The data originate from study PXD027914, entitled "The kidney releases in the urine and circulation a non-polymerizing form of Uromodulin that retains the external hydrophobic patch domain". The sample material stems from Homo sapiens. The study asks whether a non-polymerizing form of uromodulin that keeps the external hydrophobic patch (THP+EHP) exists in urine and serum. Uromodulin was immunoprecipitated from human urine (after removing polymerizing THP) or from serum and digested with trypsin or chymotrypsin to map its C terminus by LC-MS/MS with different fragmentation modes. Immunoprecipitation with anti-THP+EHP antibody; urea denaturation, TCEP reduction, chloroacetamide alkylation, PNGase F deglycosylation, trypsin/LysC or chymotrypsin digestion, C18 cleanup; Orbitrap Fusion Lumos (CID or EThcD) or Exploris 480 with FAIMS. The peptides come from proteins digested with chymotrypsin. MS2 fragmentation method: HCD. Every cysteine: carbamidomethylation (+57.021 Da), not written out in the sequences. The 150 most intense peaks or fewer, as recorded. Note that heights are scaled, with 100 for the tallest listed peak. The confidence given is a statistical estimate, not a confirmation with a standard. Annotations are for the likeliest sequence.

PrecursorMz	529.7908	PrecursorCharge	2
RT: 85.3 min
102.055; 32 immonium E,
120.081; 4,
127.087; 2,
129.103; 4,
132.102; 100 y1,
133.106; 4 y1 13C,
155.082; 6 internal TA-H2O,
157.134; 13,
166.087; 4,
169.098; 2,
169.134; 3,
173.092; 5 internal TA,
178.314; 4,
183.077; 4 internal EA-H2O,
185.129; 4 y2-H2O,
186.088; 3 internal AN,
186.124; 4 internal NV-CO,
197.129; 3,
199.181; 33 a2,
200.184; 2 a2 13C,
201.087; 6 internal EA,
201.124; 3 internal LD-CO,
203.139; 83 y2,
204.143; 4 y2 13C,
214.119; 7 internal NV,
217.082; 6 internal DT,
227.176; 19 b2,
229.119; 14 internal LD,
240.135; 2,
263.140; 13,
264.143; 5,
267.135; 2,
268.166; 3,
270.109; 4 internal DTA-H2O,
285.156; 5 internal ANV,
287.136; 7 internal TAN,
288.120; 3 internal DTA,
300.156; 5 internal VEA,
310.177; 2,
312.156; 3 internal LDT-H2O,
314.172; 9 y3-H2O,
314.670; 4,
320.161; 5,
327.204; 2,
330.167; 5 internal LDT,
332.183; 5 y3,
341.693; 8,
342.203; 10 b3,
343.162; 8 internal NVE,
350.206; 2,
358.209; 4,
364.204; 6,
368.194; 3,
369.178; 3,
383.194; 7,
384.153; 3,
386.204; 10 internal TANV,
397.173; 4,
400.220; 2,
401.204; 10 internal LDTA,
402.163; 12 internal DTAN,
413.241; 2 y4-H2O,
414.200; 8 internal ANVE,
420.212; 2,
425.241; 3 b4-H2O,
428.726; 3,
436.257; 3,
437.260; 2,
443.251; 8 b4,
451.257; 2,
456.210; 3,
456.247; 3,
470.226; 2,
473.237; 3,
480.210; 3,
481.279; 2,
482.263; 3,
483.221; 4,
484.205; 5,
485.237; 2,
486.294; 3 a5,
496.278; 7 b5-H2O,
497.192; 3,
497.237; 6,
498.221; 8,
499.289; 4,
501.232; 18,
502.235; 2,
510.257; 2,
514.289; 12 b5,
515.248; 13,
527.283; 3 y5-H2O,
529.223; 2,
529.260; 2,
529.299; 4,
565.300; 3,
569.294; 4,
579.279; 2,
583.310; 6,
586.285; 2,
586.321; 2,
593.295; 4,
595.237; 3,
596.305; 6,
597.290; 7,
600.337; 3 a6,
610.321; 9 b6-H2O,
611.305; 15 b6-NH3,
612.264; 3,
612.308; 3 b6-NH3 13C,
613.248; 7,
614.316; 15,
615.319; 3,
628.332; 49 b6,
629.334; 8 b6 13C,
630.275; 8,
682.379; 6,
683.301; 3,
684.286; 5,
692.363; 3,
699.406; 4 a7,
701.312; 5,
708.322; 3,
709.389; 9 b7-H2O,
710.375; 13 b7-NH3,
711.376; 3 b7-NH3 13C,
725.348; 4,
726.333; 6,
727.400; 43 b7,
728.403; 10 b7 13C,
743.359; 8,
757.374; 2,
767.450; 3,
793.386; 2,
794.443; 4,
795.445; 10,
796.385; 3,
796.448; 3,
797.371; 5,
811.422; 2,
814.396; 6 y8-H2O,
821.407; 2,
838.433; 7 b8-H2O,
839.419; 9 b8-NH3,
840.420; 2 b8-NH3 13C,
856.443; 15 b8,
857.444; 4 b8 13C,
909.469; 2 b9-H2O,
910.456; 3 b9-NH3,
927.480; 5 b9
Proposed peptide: ILDTANVEAL
Estimated probability: 0.99
Modified residues: none | Theoretical neutral mass: 1057.5655 Da | Precursor error: +1.4 ppm | Share of listed intensity explained: 65% | Bonds covered: 8 of 9 | Protein: Vasorin (VASN, Q6EMK4) | Residues: 188-197 | Protein's organism: Homo sapiens | Neutral mass: 1057.567 Da | Stretches of unproven order: none